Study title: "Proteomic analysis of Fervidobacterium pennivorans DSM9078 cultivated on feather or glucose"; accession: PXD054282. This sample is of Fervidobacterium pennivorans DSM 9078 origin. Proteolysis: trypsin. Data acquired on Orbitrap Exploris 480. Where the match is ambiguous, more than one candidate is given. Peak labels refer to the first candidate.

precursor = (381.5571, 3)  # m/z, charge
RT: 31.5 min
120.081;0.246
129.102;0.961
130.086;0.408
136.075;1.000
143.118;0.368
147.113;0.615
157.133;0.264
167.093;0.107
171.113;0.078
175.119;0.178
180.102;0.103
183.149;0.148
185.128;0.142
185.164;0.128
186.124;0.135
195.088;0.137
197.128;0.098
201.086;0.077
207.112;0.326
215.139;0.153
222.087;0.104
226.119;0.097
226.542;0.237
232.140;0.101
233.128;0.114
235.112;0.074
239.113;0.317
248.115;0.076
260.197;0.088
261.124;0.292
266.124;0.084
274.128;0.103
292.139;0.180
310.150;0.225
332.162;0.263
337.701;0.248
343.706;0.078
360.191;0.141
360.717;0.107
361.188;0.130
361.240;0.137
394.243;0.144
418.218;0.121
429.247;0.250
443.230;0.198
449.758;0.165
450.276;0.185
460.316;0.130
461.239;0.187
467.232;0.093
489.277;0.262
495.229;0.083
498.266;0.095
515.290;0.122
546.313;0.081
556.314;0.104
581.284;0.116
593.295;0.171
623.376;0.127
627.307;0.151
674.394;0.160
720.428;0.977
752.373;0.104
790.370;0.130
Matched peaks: 147.113 = y1; 260.197 = y2; 361.240 = y3; 460.316 = y4; 623.376 = y5; 720.428 = y6; 360.717 = y6(2+); 429.247 = y7(2+); 515.290 = y9(2+); 185.128 = b2; 129.102 = y1-H2O; 130.086 = y1-NH3; 157.133 = a2; 292.139 = int. ATH-H2O; 310.150 = int. ATH; 360.191 = int. PYV; 461.239 = int. PYVT; 136.075 = Imm-Y
Peptide: LATHPYVTIK
Confidence: 0.99
Modifications: none; Formula: C54H87N13O14; Calculated mass: 1141.6495 Da; Backbone bonds with an ion: 9 of 9